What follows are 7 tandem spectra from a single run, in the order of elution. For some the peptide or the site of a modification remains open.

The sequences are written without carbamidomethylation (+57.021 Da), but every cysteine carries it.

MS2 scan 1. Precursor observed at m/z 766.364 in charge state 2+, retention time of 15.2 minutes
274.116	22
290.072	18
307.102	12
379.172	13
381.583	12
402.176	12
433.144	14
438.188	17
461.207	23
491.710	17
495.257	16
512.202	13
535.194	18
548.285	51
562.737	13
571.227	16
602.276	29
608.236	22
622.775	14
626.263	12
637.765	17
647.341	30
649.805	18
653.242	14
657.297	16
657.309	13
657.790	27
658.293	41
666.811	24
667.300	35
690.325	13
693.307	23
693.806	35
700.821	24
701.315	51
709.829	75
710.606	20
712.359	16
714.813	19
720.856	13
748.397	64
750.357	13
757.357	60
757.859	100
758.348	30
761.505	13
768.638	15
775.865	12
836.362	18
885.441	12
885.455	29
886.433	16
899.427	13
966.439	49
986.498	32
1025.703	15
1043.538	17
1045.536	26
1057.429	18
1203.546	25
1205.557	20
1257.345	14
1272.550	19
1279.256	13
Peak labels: 402.176 -> int CQL; 433.144 -> int SQCG; 548.285 -> y4; 602.276 -> y10(2+); 647.341 -> y5; 657.309 -> y11-H2O(2+); 657.790 -> y11-NH3(2+); 658.293 -> y11-NH3(2+) isotope; 693.307 -> b12(2+); 693.806 -> b12(2+) isotope; 700.821 -> y12-H2O(2+); 701.315 -> y12-NH3(2+); 709.829 -> y12(2+); 748.397 -> y6; 757.357 -> prec-H2O(2+); 757.859 -> prec-NH3(2+); 885.455 -> y7; 966.439 -> b9-H2O; 986.498 -> y8; 1043.538 -> y9; 1203.546 -> y10; 1272.550 -> b11
First choice: ISQCGTHTVCQLK
Match confidence: 0.99
Explained intensity: 53%
Residues whose order the peaks leave open: S2-Q3, C10-Q11

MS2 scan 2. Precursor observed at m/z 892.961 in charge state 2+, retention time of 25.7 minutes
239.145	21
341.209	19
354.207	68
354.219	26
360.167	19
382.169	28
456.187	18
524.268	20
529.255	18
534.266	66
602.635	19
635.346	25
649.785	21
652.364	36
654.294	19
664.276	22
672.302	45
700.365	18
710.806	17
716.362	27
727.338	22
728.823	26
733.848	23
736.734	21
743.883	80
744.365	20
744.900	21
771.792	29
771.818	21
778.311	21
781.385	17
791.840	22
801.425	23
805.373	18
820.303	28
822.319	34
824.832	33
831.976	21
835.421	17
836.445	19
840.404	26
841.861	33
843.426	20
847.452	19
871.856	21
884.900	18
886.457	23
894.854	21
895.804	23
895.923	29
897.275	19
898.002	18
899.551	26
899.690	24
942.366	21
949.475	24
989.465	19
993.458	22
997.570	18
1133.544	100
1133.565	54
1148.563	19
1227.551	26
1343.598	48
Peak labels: 534.266 -> y5; 635.346 -> b6-NH3; 652.364 -> b6; 716.362 -> y7-H2O; 743.883 -> y15(2+); 835.421 -> y8; 836.445 -> b8; 949.475 -> y10; 1133.565 -> y12
First choice: ANLPQKPSGGTSICGGLK
Match confidence: 0.60

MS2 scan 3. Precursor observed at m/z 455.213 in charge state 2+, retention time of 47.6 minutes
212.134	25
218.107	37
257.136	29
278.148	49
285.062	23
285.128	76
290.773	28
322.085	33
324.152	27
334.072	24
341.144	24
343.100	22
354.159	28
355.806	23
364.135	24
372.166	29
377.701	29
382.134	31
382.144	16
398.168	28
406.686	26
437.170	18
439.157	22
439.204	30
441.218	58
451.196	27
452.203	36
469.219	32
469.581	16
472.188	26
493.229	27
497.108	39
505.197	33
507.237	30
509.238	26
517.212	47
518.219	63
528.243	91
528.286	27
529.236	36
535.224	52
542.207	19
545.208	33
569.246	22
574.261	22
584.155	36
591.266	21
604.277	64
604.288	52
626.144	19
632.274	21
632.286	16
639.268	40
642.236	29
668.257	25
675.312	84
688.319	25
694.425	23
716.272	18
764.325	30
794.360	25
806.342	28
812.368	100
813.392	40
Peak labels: 278.148 -> y2; 372.166 -> int HFS; 398.168 -> y6-NH3(2+); 406.686 -> y6(2+); 441.218 -> y3; 469.219 -> b4; 528.243 -> y4; 535.224 -> int HFSY; 632.286 -> b5; 675.312 -> y5; 794.360 -> y6-H2O; 812.368 -> y6
First choice: PHFSYMK
Match confidence: 0.98
Explained intensity: 27%
Residues whose order the peaks leave open: M6-K7

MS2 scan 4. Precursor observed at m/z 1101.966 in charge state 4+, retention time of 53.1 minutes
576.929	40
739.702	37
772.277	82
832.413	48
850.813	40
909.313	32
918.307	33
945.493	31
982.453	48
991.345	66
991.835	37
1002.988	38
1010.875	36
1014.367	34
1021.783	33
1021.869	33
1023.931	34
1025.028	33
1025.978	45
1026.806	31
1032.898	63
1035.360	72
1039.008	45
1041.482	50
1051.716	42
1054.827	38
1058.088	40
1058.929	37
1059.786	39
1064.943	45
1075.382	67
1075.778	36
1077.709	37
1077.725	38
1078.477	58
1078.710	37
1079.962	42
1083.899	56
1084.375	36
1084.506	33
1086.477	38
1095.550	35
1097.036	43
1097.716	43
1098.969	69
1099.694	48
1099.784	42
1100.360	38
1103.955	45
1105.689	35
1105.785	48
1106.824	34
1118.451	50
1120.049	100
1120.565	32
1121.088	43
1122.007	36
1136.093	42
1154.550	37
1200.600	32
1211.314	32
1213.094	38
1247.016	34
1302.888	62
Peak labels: 772.277 -> b14(2+); 909.313 -> b16(2+); 945.493 -> y15(2+); 1002.988 -> y16(2+); 1026.806 -> y25(3+); 1075.382 -> b19-NH3(2+); 1083.899 -> b19(2+); 1097.716 -> prec-NH3(4+); 1120.049 -> y18(2+); 1213.094 -> y20(2+)
First choice: VGDTEGEY[Phospho]HTASSENCYSVYADQVNIDYLM[Oxidation]NRPQNLR
Match confidence: 0.25
Competing matches: VGDTEGEYHTAS[Phospho]SENCYSVYADQVNIDYLM[Oxidation]NRPQNLR (0.10); VGDTEGEYHTASS[Phospho]ENCYSVYADQVNIDYLM[Oxidation]NRPQNLR (0.05); VGDT[Phospho]EGEYHTASSENCYSVYADQVNIDYLM[Oxidation]NRPQNLR (0.05)
Positional isomers that this scan does not fully resolve.

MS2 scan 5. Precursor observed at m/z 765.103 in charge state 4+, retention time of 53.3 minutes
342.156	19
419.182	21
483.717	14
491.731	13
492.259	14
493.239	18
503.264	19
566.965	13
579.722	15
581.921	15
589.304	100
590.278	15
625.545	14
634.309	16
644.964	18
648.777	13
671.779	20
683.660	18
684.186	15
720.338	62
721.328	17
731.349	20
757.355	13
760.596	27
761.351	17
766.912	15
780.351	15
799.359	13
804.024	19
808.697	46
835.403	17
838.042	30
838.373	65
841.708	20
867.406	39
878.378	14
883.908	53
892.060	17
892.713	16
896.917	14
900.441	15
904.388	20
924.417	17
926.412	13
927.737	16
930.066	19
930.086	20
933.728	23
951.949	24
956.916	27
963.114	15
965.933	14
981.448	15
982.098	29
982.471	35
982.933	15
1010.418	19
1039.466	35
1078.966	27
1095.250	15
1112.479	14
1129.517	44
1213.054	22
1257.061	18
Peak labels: 589.304 -> y5; 634.309 -> b6; 720.338 -> y6; 760.596 -> prec-H2O(4+); 808.697 -> y20(3+); 867.406 -> y7; 883.908 -> b16(2+); 892.060 -> y22(3+); 930.086 -> y23(3+); 956.916 -> b17-NH3(2+); 963.114 -> y24(3+); 981.448 -> y8; 982.098 -> y25(3+); 1010.418 -> y16(2+); 1078.966 -> y17(2+)
First choice: LGVNYSPAVHRPCAEDYFNFMGHFTK
Match confidence: 0.90
Explained intensity: 35%
Residues whose order the peaks leave open: Y5-S6, P7-V9, R11-D16, Y17-F18, G22-K26

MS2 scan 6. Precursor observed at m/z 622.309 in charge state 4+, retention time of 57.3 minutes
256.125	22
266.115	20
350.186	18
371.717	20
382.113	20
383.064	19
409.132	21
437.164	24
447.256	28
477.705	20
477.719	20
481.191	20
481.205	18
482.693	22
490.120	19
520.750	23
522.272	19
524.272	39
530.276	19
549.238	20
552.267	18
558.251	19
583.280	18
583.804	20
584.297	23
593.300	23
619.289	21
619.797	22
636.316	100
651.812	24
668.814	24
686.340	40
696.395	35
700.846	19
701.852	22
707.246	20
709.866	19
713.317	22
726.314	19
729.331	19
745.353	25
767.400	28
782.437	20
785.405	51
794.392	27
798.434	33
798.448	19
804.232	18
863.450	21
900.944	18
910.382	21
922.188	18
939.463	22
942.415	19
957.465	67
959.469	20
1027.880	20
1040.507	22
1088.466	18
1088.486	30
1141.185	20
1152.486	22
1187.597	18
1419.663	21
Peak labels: 524.272 -> b5-H2O; 636.316 -> y11(2+); 651.812 -> b13(2+); 686.340 -> b7; 696.395 -> y6; 700.846 -> y12-H2O(2+); 767.400 -> b8-H2O; 785.405 -> b8; 900.944 -> y16(2+); 939.463 -> y8-H2O; 957.465 -> y8
First choice: KVNAEGSVDS[Dehydrated]VFSQVCTHLDALK
Match confidence: 0.15
Competing matches: KVNAEGSVD[Dehydrated]SVFSQVCTHLDALK (0.15); KVNAEGSVDSVFS[Dehydrated]QVCTHLDALK (0.05)
Positional isomers that this scan does not fully resolve.

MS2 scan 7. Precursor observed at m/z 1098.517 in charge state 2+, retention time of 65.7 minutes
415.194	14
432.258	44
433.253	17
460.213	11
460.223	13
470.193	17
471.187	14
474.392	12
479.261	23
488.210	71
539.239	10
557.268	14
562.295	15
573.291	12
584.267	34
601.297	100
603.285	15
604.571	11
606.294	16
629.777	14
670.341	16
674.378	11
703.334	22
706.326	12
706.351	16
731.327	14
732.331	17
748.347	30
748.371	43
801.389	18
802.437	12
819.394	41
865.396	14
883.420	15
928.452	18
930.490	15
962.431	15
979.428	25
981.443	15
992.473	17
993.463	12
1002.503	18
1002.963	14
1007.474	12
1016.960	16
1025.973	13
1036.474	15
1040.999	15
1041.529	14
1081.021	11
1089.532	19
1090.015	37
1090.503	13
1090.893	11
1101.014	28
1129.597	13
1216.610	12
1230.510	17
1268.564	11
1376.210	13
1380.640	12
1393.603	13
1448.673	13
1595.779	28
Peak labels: 415.194 -> int EWV; 432.258 -> y3; 460.213 -> a4; 470.193 -> b4-H2O; 471.187 -> b4-NH3; 479.261 -> int FIFA; 488.210 -> b4; 557.268 -> int QLEW; 584.267 -> b5-NH3; 601.297 -> b5; 674.378 -> y5; 731.327 -> b6-NH3; 732.331 -> b6-NH3 isotope; 748.371 -> b6; 801.389 -> b7-H2O; 802.437 -> y6; 819.394 -> b7; 930.490 -> y7; 979.428 -> b8; 992.473 -> y16(2+); 1040.999 -> y17(2+); 1089.532 -> prec-NH3(2+); 1129.597 -> y9; 1216.610 -> y10; 1393.603 -> b12
First choice: NPEFIFACSQAQQLEWVK isolated at M+1
Match confidence: 0.80

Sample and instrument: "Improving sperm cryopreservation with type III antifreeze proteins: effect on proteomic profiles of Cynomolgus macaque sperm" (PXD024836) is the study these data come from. The study asks how antifreeze protein III (AFP III) protects cynomolgus macaque sperm during cryopreservation. Sperm proteomes of three groups were compared: fresh sperm, sperm frozen-thawed without AFP III, and sperm frozen-thawed with 0.1 µg/ml AFP III. Washed sperm were sonicated in lysis buffer, and protein was quantified by BCA and digested with trypsin. Peptides were separated on a 25 cm C18 column with a nanoElute UHPLC and analysed label-free on a timsTOF Pro in PASEF mode. Recorded for this sample: organism: Macaca fascicularis; material: sperm. enzyme=trypsin. Instrument of acquisition: timsTOF Pro.